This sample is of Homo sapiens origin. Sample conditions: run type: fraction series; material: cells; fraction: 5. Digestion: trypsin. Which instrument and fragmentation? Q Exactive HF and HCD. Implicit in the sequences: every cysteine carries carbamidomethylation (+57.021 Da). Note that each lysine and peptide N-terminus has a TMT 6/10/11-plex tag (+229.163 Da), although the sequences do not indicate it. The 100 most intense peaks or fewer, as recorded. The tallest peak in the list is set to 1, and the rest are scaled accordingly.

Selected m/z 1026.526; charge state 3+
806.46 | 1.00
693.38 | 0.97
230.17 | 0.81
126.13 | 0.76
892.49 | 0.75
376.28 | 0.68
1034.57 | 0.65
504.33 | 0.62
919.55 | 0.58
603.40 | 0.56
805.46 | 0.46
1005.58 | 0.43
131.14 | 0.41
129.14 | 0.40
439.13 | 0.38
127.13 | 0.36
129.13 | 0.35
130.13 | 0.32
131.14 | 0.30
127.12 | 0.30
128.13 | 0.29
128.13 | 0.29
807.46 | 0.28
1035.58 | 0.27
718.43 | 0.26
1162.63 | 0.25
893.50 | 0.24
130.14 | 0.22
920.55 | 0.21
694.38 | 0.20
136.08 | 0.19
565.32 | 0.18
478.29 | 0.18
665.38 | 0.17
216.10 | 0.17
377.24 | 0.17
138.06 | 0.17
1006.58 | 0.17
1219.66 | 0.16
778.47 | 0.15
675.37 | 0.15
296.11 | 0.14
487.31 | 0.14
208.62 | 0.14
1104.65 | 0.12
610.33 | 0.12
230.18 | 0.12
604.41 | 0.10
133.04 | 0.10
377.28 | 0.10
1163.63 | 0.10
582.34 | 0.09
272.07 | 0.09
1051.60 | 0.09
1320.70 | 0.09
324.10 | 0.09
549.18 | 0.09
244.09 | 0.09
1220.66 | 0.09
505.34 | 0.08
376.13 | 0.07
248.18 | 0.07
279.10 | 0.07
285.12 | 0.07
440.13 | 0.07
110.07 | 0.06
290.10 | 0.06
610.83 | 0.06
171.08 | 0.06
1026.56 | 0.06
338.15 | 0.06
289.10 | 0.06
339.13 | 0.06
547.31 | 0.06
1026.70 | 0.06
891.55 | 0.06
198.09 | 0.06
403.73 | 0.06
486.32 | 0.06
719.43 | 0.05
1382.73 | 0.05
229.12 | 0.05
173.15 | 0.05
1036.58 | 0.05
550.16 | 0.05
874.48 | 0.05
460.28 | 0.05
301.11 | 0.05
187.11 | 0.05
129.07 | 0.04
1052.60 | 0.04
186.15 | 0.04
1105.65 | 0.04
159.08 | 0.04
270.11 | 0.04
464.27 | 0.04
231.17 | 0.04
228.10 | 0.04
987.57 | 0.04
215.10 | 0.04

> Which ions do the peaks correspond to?
376.28 (y1), 504.33 (y2), 603.40 (y3), 718.43 (y4), 805.46 (y5), 892.49 (y6), 1005.58 (y7), 1104.65 (y8), 1382.73 (y10), 377.24 (b1), 478.29 (b2), 565.32 (b3), 693.38 (b4), 806.46 (b5), 919.55 (b6), 1034.57 (b7), 1162.63 (b8), 1320.70 (b10), 486.32 (y2-18), 487.31 (y2-17), 874.48 (y6-18), 987.57 (y7-18), 460.28 (b2-18), 547.31 (b3-18), 675.37 (b4-18), 665.38 (a4), 778.47 (a5), 891.55 (a6), 1006.58 (a7), 159.08 (int. GT), 187.11 (int. DV-28), 198.09 (int. SQ-18), 215.10 (int. DV), 216.10 (int. SQ), 229.12 (int. LD), 244.09 (int. DQ), 279.10 (int. YD), 289.10 (int. QC), 290.10 (int. SSD), 296.11 (int. CY-28), 301.11 (int. DQG), 324.10 (int. CY), 376.13 (int. SQC), 439.13 (int. CYD), 133.04 (immonium C(cam)), 136.08 (immonium Y), 230.17 (whole tag), 126.13 (reporter ion), 127.12 (reporter ion), 127.13 (reporter ion), 128.13 (reporter ion), 128.13 (reporter ion), 129.13 (reporter ion), 129.14 (reporter ion), 130.13 (reporter ion), 130.14 (reporter ion), 131.14 (reporter ion), 131.14 (reporter ion), 231.17 (whole tag isotope), 377.28 (y1 isotope), 440.13 (int. CYD isotope), 505.34 (y2 isotope), 604.41 (y3 isotope), 694.38 (b4 isotope), 719.43 (y4 isotope), 807.46 (b5 isotope), 893.50 (y6 isotope), 920.55 (b6 isotope), 1035.58 (b7 isotope), 1036.58 (b7 2nd isotope), 1105.65 (y8 isotope), 1163.63 (b8 isotope)

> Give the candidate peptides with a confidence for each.
FTSQLLDQGTSQCYDVLSSDVQK - near certain, 99%

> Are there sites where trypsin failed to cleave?
Zero missed sites.

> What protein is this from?
Dihydroxyacetone phosphate acyltransferase (GNPAT, O15228), residues 607 to 629.